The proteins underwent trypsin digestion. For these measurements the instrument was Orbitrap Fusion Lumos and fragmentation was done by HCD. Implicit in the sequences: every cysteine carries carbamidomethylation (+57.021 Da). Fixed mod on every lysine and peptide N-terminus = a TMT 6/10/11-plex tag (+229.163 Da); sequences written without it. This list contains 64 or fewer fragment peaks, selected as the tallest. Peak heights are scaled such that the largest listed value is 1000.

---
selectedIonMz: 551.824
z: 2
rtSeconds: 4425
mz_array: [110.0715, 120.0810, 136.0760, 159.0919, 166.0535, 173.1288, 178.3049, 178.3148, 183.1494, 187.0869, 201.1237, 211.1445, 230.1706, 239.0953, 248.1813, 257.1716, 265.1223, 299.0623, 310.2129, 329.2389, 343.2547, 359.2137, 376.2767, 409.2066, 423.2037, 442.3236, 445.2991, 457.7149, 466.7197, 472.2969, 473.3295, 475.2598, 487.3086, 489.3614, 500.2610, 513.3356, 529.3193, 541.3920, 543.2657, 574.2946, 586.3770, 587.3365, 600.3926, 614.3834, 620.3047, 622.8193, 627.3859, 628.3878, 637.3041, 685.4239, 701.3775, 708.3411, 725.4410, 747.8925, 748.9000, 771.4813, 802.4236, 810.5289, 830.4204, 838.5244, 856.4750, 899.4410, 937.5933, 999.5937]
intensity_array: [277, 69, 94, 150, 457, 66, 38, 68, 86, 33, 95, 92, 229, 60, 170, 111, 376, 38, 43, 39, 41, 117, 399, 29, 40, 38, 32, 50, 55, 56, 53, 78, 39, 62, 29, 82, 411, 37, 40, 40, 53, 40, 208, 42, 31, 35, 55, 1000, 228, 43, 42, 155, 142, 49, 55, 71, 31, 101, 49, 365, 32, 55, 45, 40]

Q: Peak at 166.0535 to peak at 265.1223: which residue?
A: Observed difference: 99.0688. Matching residue: valine (V). Residue mass: 99.0684.

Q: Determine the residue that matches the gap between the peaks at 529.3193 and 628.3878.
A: The separation is 99.0685, consistent with valine (V) at residue mass 99.0684.

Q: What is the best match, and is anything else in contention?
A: ELGVPIVM(ox) (99%)

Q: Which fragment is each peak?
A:
| m/z | ion |
|---|---|
| 166.0535 | y_1 |
| 265.1223 | y_2 |
| 475.2598 | y_4 |
| 359.2137 | b_1 |
| 472.2969 | b_2 |
| 529.3193 | b_3 |
| 628.3878 | b_4 |
| 725.4410 | b_5 |
| 838.5244 | b_6 |
| 937.5933 | b_7 |
| 201.1237 | y_2-64 |
| 600.3926 | a_4 |
| 810.5289 | a_6 |
| 183.1494 | internal-PI-28 |
| 211.1445 | internal-PI |
| 310.2129 | internal-VPI |
| 230.1706 | whole tag |